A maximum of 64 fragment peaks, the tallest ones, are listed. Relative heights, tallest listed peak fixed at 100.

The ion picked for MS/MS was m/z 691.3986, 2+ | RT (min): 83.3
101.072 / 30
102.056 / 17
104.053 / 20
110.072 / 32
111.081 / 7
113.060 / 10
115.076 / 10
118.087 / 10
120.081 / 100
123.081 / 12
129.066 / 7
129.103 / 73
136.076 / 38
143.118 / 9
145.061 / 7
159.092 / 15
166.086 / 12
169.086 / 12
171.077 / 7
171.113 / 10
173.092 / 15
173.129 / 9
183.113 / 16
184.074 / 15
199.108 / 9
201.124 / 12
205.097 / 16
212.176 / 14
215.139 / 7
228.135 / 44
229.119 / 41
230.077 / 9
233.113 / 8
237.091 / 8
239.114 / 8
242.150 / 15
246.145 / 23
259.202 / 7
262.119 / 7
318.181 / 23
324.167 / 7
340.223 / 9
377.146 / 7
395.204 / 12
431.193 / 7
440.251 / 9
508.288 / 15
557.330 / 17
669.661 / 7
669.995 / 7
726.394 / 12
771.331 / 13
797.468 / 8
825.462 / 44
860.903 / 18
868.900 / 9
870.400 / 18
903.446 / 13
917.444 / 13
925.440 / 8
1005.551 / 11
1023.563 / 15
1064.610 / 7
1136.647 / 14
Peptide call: FGILASHVPTLQV [99%]
Modified residues: none | Formula: C65H104N16O17 | Explained intensity: 46% | Cleavages seen: 7 of 12 | From protein: ATP synthase F(1) complex subunit delta, mitochondrial (Atp5f1d, Q9D3D9) | Protein positions: 67-79 | Protein's organism: Mus musculus
Peak assignments: 118.087 [y1], 246.145 [y2], 557.330 [y5], 1064.610 [y10], 205.097 [b2], 318.181 [b3], 726.394 [b7], 825.462 [b8], 1023.563 [b10], 1136.647 [b11], 228.135 [y2-H2O], 229.119 [y2-NH3], 1005.551 [b10-H2O], 797.468 [a8], 324.167 [internal SHV], 395.204 [internal ASHV], 440.251 [internal PTLQ], 101.072 [imm Q], 110.072 [imm H], 120.081 [imm F]

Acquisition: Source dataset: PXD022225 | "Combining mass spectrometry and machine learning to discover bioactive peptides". In terms of species, the sample is from Mus musculus. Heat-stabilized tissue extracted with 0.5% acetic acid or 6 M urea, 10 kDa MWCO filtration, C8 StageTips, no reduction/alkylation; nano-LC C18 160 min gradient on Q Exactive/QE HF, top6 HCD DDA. Sample details: material: brain; strain: C57BL/KS; genotype: Lepr db/+; health: lean control; time: age 15 weeks. Protease treatment was omitted before the peptides were measured. Precursors were fragmented using HCD.